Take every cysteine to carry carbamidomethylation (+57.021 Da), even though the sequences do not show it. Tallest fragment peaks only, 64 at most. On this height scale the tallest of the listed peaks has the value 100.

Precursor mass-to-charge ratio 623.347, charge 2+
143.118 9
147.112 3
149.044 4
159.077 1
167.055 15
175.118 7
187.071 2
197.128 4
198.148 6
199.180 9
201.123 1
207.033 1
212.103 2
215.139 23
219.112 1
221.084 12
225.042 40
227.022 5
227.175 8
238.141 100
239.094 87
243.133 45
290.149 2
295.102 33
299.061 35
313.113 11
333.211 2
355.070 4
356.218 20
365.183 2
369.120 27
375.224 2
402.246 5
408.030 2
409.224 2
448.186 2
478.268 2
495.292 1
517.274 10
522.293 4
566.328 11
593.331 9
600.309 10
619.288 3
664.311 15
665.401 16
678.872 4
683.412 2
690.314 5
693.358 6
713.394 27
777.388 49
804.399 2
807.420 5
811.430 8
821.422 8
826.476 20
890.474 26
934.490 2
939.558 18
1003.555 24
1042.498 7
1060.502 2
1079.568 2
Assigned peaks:
175.118  y1 +R
402.246  y3 +NL
517.274  y4 +D
664.311  y5 +M[Oxidation]
777.388  y6 +L
890.474  y7 +L
1003.555  y8 +L
243.133  b2 +LE
356.218  b3 +L
600.309  y5-CH4SO
713.394  y6-CH4SO
826.476  y7-CH4SO
939.558  y8-CH4SO
215.139  a2
ID: LELLLM[Oxidation]DNLR
Chance of being right: 0.99
Modified residues: oxidation on M6; Chemical formula: C54H96N14O17S; Monoisotopic mass: 1244.6799 Da; Intensity explained: 36%; Precursor neutral mass: 1244.679 Da; Residues whose order the peaks leave open: L1-E2, N8-L9

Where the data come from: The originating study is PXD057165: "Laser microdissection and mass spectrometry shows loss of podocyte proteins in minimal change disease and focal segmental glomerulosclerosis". organism=Homo sapiens. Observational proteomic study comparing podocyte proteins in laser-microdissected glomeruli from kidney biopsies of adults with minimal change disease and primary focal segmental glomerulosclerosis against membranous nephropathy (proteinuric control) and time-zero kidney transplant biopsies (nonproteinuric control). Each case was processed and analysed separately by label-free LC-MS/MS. The proteins were cleaved with trypsin. Spectrometer: Q Exactive.